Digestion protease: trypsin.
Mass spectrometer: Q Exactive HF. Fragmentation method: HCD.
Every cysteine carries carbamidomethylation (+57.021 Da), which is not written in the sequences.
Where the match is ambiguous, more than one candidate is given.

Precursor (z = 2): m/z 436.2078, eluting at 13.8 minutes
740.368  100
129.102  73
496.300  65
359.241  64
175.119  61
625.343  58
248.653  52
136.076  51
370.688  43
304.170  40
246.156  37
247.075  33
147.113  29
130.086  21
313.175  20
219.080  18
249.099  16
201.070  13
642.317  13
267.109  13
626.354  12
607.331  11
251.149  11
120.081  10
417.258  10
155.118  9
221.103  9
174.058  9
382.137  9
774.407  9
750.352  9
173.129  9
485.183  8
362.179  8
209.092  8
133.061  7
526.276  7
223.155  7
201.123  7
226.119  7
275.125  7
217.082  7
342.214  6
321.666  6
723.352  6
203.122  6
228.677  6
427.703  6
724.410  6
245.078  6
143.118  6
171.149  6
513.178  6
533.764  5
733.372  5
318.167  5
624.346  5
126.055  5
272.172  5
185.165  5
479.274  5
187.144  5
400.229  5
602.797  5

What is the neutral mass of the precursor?
That works out to 870.401 Da: (m/z − 1.00728) × 2.

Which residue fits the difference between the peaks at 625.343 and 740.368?
Gap 115.025: aspartate (D), residue mass 115.027.

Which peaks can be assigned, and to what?
175.12 [y1 +R], 246.16 [y2 +A], 359.24 [y3 +L], 496.30 [y4 +H], 248.65 [y4++], 625.34 [y5 +E], 313.18 [y5++], 740.37 [y6 +D], 370.69 [y6++], 247.08 [b2 +MD], 513.18 [b4 +EH], 342.21 [y3-NH3], 479.27 [y4-NH3], 607.33 [y5-H2O], 304.17 [y5-H2O++], 362.18 [y6-NH3++], 219.08 [a2], 485.18 [a4], 217.08 [int(DE-CO)], 223.16 [int(HL-CO)], 245.08 [int(DE)], 249.10 [int(EH-H2O)], 251.15 [int(HL)], 267.11 [int(EH)], 382.14 [int(DEH)]

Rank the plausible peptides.
MDEHLAR (high)

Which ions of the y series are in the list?
y1, y2, y3, y4, y5 and y6.

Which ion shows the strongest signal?
m/z 740.368 is y6: the last 6 residues (DEHLAR), charge 1+.

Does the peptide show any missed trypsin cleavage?
Missed sites: 0.